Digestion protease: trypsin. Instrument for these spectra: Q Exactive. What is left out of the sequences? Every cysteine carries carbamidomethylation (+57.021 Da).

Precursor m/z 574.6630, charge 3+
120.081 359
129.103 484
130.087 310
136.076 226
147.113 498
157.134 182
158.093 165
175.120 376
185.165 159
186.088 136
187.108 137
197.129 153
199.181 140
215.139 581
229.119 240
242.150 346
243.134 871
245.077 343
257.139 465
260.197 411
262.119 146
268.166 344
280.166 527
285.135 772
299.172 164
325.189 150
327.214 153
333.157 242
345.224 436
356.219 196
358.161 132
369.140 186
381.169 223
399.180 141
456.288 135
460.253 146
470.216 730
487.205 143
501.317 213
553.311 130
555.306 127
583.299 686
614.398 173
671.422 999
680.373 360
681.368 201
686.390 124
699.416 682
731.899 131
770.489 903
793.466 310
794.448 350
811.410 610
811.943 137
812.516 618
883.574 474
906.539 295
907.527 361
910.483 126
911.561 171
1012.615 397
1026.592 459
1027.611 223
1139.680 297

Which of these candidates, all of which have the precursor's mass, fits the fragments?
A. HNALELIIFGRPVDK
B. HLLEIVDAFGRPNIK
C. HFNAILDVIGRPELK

Option C: HFNAILDVIGRPELK. b and y ions matched: 1 for A, 3 for B and 14 for C.

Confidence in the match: confident, 99%
Assignments:
285.135  b(2)
470.216  b(4)
583.299  b(5)
699.416  y(6)
811.410  b(7)
147.113  y(1)
129.103  y(1)-H2O
257.139  a(2)
1026.592  y(9)
260.197  y(2)
120.081  F immonium
130.087  y(1)-NH3
1139.680  y(10)
333.157  internal FNA
381.169  b(3)-H2O
911.561  y(8)
299.172  internal NAI
327.214  internal IGR
399.180  b(3)
456.288  y(8)^2
731.899  b(13)^2
555.306  a(5)
910.483  b(8)